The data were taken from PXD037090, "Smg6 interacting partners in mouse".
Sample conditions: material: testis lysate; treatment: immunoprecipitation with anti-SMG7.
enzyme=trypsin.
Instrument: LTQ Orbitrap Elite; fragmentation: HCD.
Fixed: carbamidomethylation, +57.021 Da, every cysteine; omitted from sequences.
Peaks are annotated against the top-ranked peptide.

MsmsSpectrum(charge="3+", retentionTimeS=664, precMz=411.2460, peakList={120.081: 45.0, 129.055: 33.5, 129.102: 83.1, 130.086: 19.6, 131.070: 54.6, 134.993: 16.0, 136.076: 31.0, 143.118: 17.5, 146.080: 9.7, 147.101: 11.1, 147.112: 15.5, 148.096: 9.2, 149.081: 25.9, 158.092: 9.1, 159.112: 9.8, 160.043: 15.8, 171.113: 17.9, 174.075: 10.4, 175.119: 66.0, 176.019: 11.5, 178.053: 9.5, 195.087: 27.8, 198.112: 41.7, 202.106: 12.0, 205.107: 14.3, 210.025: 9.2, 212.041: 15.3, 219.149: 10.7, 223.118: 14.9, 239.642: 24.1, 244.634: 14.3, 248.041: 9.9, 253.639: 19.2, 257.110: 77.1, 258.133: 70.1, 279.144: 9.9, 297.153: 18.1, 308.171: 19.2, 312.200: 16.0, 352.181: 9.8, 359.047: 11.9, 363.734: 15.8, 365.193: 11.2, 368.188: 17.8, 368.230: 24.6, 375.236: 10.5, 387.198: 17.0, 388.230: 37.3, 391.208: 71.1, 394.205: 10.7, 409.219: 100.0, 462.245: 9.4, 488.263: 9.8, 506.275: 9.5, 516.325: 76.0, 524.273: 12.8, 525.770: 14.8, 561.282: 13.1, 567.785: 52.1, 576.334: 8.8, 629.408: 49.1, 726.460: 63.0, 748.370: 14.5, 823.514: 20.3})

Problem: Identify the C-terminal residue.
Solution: Arginine, symbol R.

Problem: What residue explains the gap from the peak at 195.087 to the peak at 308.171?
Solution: Peak-to-peak difference 113.084; matches leucine or isoleucine (L/I), residue mass 113.084.

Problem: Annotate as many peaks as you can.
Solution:
mz,ion
409.219,b4
516.325,y4
391.208,b4-H2O
175.119,y1
726.460,y6
629.408,y5
388.230,y3
195.087,b2
823.514,y7
308.171,b3
253.639,b5(2+)
363.734,y6(2+)
244.634,b5-H2O(2+)
488.263,b5-H2O
506.275,b5
158.092,y1-NH3

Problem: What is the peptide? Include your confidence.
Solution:
1) HGITPPLKNVR (very high)

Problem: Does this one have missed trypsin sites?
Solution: 1, C-terminal to K8.